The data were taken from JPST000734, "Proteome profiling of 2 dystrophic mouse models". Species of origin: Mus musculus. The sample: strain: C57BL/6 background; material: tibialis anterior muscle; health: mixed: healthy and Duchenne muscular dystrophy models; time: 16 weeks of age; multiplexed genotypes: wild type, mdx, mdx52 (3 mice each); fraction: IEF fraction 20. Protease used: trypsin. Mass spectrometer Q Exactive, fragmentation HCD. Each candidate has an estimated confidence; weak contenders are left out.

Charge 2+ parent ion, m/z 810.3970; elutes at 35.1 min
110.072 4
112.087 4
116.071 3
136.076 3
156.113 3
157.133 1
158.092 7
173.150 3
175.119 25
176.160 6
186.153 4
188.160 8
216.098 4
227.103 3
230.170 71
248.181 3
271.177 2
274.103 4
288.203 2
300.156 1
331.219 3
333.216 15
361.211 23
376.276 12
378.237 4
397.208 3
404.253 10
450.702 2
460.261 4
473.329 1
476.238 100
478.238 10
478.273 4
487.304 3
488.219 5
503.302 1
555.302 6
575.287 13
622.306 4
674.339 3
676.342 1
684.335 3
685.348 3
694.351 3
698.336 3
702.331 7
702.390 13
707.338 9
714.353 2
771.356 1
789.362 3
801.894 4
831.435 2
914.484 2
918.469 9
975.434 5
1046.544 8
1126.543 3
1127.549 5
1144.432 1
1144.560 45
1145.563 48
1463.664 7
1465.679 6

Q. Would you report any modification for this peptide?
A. Yes, this peptide has a TMT 6/10/11-plex tag on the N-terminus.

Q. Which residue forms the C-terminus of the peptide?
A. Arginine (R).

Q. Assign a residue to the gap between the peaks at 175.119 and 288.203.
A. The gap comes to 113.084. The residue that fits is leucine or isoleucine (L/I), residue mass 113.084.

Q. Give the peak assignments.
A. b2 = 476.238; cleaved tag = 230.170; y11 iso1 = 1145.563; y11 = 1144.560; y1 = 175.119; b1 = 361.211; a1 = 333.216; y7 = 702.390; y9 = 918.469; b4 = 702.331; y1-NH3 = 158.092; b7 = 975.434; imm(R-NH3) = 112.087; internal SQ = 216.098; internal SEG = 274.103; parent-NH3^2 = 801.894; y4 = 487.304; internal PE = 227.103; y11-H2O = 1126.543; a4 = 674.339; b5 = 789.362; y2-NH3 = 271.177; y8 = 831.435; y2 = 288.203; b5-H2O = 771.356

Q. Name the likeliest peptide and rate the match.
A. (+229.16)-MDPESEGASQALR, probability 99%

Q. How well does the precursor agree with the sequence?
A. Referenced to the computed m/z of 810.3985, the error is -1.8 ppm.